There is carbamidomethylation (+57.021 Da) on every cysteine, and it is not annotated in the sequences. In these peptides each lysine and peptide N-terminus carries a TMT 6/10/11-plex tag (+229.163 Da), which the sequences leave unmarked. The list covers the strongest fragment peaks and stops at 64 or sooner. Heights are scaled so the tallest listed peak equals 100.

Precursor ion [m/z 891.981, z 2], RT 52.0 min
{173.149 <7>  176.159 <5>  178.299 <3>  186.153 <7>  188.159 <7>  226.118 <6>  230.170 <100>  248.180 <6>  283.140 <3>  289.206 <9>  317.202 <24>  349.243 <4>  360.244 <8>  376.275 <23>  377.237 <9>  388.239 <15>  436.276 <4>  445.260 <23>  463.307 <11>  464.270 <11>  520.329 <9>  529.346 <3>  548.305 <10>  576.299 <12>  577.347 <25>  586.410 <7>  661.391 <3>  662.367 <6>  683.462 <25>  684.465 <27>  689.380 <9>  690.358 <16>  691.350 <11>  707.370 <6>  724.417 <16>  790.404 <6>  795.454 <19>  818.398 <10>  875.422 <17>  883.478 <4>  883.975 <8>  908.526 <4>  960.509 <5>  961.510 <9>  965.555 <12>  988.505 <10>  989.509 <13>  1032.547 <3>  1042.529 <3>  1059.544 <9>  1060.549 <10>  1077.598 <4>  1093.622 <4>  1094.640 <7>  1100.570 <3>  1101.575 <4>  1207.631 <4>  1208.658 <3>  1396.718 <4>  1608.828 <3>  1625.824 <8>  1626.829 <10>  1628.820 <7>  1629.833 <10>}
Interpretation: SAGMNQGLAFGGSK, probability 99%
Formula: C71[13C]8H129N19[15N]2O23S; Monoisotopic mass: 1781.9500 Da; Bond coverage: 13 of 13
Peak assignments:
whole tag: 230.170
y4: 577.347
b1: 317.202
y1: 376.275
b3: 445.260
y6: 795.454
b7: 875.422
y5: 724.417
b2: 388.239
b8 isotope: 989.509
y8: 965.555
b4: 576.299
y2: 463.307
b6: 818.398
a4: 548.305
b8: 988.505
b9 isotope: 1060.549
b9: 1059.544
y3: 520.329
a1: 289.206
a2: 360.244
a6: 790.404
a8: 960.509
y9: 1093.622

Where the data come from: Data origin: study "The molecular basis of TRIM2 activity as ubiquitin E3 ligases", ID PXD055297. Species listed for the study: Homo sapiens and Mus musculus. Experimental condition: method: TMT isobaric labelling, high pH reversed-phase fractionation, nanoLC-MS/MS DDA; fraction: fraction 3. Proteolysis: trypsin. Spectra were acquired by HCD fragmentation.